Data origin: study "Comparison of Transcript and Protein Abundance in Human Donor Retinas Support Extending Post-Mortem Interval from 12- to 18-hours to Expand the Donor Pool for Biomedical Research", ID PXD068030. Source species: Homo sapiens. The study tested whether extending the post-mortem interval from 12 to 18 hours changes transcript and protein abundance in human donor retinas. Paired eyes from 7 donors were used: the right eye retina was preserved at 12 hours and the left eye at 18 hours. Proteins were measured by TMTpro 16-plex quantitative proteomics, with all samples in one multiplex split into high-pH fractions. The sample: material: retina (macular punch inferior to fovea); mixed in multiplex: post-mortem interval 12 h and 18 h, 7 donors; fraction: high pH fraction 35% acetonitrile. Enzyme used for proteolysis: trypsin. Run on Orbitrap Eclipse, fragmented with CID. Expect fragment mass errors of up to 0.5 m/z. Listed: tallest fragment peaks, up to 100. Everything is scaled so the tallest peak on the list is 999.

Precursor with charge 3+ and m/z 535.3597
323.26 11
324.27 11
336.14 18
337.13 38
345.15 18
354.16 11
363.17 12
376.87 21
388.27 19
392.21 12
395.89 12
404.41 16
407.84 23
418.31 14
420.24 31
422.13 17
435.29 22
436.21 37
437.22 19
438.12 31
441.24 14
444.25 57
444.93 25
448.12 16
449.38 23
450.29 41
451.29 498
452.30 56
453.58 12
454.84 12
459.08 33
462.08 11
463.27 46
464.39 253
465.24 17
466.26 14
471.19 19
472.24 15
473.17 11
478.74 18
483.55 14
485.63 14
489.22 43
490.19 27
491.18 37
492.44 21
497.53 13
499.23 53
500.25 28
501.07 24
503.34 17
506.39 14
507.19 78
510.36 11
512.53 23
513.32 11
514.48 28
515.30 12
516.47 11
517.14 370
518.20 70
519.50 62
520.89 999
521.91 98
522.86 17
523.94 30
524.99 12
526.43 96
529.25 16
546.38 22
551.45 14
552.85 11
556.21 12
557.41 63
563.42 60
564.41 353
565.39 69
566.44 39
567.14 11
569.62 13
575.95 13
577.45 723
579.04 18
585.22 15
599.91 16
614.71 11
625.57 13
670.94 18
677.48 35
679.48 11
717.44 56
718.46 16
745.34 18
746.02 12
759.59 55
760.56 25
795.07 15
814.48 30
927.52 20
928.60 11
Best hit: [TMTpro]-ADLIPLLLK[TMTpro] (confidence 0.70); alternatively [TMTpro]-IPALDLLIK[TMTpro] (confidence 0.30)
The evidence is split between these peptides.
Marked peaks, taking the likeliest candidate: b7++ at 520.89 | b8++ at 577.45 | y1 at 451.29 | y2 at 564.41 | b6++ at 464.39 | y2 13C at 565.39 | y7++ at 557.41 | y1 13C at 452.30 | b4 at 717.44 | a2 at 463.27 | b2 at 491.18 | y3 at 677.48 | b5 at 814.48 | b4 13C at 718.46